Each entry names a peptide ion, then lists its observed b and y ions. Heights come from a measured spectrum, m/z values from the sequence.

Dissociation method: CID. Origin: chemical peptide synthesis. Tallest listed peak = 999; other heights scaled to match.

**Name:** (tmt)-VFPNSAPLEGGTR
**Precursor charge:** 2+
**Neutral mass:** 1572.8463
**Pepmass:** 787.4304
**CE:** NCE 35
#m/z,Relative intensity,annotation
1399.74,40,b12
1245.62,579,y12
1241.67,20,b10
1184.65,240,b9
1098.55,999,y11
1055.61,40,b8
1001.50,70,y10
887.46,50,y9
845.47,220,b6
800.43,70,y8
774.43,80,b5
729.39,200,y7
687.40,40,b4
623.31,40,y12++
573.36,10,b3
549.78,10,y11++
519.25,20,y5
476.31,410,b2
390.21,190,y4
329.24,350,b1
END

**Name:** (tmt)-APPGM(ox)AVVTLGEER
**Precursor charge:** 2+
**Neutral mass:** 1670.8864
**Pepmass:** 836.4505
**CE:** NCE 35
#m/z,Relative intensity,annotation
1371.69,250,y13
803.43,50,y7
686.35,999,y13++
304.16,50,y2
301.21,200,b1
END

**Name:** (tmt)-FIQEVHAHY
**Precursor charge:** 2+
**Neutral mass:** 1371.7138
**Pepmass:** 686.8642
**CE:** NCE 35
#m/z,Relative intensity,annotation
1054.59,609,b7
996.49,30,y8
983.55,330,b6
883.41,20,y7
846.49,290,b5
755.35,10,y6
747.42,260,b4
626.30,130,y5
618.38,40,b3
596.33,999,b8++
527.80,380,b7++
527.24,80,y4
492.28,290,b6++
490.32,40,b2
390.18,90,y3
377.24,30,b1
319.14,260,y2
END

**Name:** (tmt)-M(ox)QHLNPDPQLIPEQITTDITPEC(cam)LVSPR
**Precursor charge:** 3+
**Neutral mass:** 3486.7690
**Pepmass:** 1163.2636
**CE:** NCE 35
#m/z,Relative intensity,annotation
1955.97,899,y17
1858.92,10,y16
1729.88,70,y15
1657.34,50,b27++
1629.86,20,b12
1608.81,110,b26++
1601.82,140,y14
1565.29,500,b25++
1556.29,30,y27++
1532.81,929,b11
1515.76,80,b24++
1488.74,539,y13
1459.22,60,b23++
1423.73,20,y25++
1419.73,150,b10
1387.69,210,y12
1379.20,70,b22++
1367.19,100,y24++
1314.68,30,b21++
1310.17,180,y23++
1306.64,60,b9
1286.64,270,y11
1266.15,609,b20++
1261.64,30,y22++
1215.63,460,b19++
1204.13,679,y21++
1178.58,40,b8
1171.61,210,y10
1101.57,110,b17++
1091.57,30,y19++
1081.53,999,b7
1058.53,579,y9
1051.05,190,b16++
1035.03,90,y18++
1000.53,430,b15++
978.49,440,y17++
966.50,60,b6
957.48,919,y8
943.99,150,b14++
929.96,20,y16++
879.96,120,b13++
869.45,390,b5
865.44,40,y15++
860.43,30,y7
815.43,40,b12++
801.41,30,y14++
766.91,979,b11++
755.41,100,b4
731.39,80,y6
710.37,969,b10++
653.82,390,b9++
643.82,20,y11++
642.32,60,b3
589.79,20,b8++
586.31,60,y10++
571.36,50,y5
541.27,180,b7++
529.77,20,y9++
505.26,20,b2
458.27,20,y4
435.23,90,b5++
430.72,10,y7++
378.21,10,b4++
366.20,20,y6++
359.20,80,y3
END

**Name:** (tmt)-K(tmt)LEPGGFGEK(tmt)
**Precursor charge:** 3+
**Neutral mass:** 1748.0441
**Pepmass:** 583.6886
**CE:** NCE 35
#m/z,Relative intensity,annotation
920.50,320,y7
829.55,130,b3
823.45,50,y6
766.43,50,y5
709.41,40,y4
700.51,20,b2
687.40,70,b9++
622.87,40,b8++
594.36,40,b7++
587.43,20,b1
562.34,170,y3
520.83,90,b6++
505.32,30,y2
492.32,80,b5++
463.81,50,b4++
460.76,180,y7++
415.28,999,b3++
376.28,90,y1
350.76,80,b2++
294.22,50,b1++
END

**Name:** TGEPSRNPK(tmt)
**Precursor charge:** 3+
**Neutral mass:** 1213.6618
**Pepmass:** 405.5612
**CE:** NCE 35
#m/z,Relative intensity,annotation
557.31,70,y8++
528.80,120,y7++
473.33,30,y2
464.28,999,y6++
415.76,20,y5++
385.17,20,b4
376.28,10,y1
372.24,10,y4++
371.68,10,b7++
288.12,160,b3
237.17,40,y2++
159.08,70,b2
END

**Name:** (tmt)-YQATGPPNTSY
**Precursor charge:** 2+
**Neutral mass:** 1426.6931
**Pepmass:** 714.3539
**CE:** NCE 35
#m/z,Relative intensity,annotation
1159.59,170,b9
1058.55,170,b8
1035.47,57,y10
907.42,151,y9
847.45,57,b6
836.38,452,y8
750.40,829,b5
735.33,773,y7
693.38,999,b4
678.31,716,y6
592.33,565,b3
581.26,377,y5
521.29,245,b2
393.23,57,b1
370.16,57,y3
269.11,94,y2
END

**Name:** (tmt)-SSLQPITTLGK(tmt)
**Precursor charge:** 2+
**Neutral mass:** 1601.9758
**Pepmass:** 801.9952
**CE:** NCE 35
#m/z,Relative intensity,annotation
1286.79,60,y10
1227.71,50,b10
1199.76,60,y9
1170.69,70,b9
1086.67,130,y8
1057.61,40,b8
958.61,999,y7
956.56,70,b7
861.56,40,y6
855.51,120,b6
748.48,180,y5
742.43,30,b5
647.43,120,y4
645.38,879,b4
546.38,100,y3
517.32,230,b3
433.30,170,y2
404.23,110,b2
376.28,90,y1
317.20,50,b1
END

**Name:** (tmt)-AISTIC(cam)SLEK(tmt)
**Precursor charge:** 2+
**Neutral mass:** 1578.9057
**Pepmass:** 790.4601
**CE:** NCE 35
#m/z,Relative intensity,annotation
1279.71,370,y9
1204.64,509,b9
1166.63,999,y8
1079.60,290,y7
1075.60,160,b8
978.55,360,y6
962.52,160,b7
875.49,170,b6
865.47,759,y5
715.46,330,b5
705.43,300,y4
618.40,170,y3
602.37,370,b4
540.30,30,y7++
505.32,270,y2
501.32,210,b3
489.78,10,y6++
414.29,350,b2
376.28,440,y1
301.21,350,b1
END

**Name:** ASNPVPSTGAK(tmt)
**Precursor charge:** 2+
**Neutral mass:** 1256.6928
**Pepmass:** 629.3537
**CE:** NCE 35
#m/z,Relative intensity,annotation
1099.63,20,y9
985.59,70,y8
888.54,20,y7
882.43,30,b10
789.47,999,y6
754.37,40,b8
692.41,40,y5
605.38,80,y4
593.84,120,y10++
566.29,70,b6
550.32,130,y9++
504.33,80,y3
493.30,360,y8++
469.24,230,b5
447.31,40,y2
444.77,20,y7++
395.24,130,y6++
376.28,150,y1
370.17,40,b4
273.12,30,b3
END

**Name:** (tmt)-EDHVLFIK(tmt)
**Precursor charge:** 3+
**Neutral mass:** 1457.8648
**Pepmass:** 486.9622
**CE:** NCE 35
#m/z,Relative intensity,annotation
823.45,30,b5
749.51,290,y4
710.37,120,b4
636.43,639,y3
611.30,350,b3
550.84,10,y7++
542.31,110,b7++
489.36,10,y2
474.24,30,b2
424.79,10,y5++
412.23,999,b5++
376.28,360,y1
375.26,40,y4++
359.21,10,b1
355.69,739,b4++
318.72,20,y3++
306.15,350,b3++
END

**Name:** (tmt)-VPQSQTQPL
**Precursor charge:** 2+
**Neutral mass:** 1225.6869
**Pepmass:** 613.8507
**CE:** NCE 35
#m/z,Relative intensity,annotation
998.55,999,b7
898.46,90,y8
870.49,30,b6
769.44,50,b5
673.35,10,y6
586.32,10,y5
554.35,20,b3
458.26,20,y4
426.29,40,b2
357.21,10,y3
329.24,80,b1
229.15,440,y2
END

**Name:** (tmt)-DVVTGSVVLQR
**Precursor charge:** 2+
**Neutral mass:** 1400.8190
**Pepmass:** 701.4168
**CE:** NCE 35
#m/z,Relative intensity,annotation
1227.71,220,b10
1099.66,320,b9
1057.64,779,y10
986.57,729,b8
958.57,949,y9
887.50,500,b7
859.50,999,y8
788.44,300,b6
758.45,430,y7
701.40,20,b5
644.38,210,b4
614.40,70,y5
543.33,579,b3
515.33,190,y4
444.27,619,b2
416.26,330,y3
345.20,759,b1
303.18,30,y2
END

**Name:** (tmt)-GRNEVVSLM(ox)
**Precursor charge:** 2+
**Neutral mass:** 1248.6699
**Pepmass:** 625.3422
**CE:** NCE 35
#m/z,Relative intensity,annotation
1084.63,130,b8
971.55,120,b7
884.52,260,b6
785.45,100,b5
686.38,80,b4
564.31,30,y5
557.34,40,b3
542.82,999,b8++
486.28,609,b7++
465.24,30,y4
443.29,290,b2
393.23,110,b5++
366.17,40,y3
343.69,150,b4++
279.14,60,y2
END